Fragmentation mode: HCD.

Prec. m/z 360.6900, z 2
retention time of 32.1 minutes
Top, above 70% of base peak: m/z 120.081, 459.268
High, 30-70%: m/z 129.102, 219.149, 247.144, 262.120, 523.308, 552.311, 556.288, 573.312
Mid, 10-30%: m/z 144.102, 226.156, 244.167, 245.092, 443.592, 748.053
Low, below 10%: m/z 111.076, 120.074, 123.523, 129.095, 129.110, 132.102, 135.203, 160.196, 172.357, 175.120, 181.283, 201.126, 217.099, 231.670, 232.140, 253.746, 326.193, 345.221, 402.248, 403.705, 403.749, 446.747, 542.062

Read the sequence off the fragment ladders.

Precursor (2+) at m/z 360.6900: neutral mass 719.365 Da.

y ladder from the C-terminus, baseline water + proton = 19.018:
y1 175.120: +156.102 = R
y2 232.140: +57.020 = G
y3 345.221: +113.081 = L/I
y4 402.248: +57.027 = G
y5 459.268: +57.020 = G
y6 573.312: +114.044 = N
Beyond the last y ion, up to the whole peptide (MH+): 147.06 = F

FNGGLGR is the matched peptide, and its calculated mass is 719.371 Da. Caveat: nothing in these steps tells L from I.

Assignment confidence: fairly high, 90%
Peak labels: Imm-F at 120.08 | y1+ at 175.12 | y2+ at 232.14 | b2-NH3+ at 245.09 | b2+ at 262.12 | y3+ at 345.22 | y4+ at 402.25 | y5+ at 459.27 | y6-NH3+ at 556.29 | y6+ at 573.31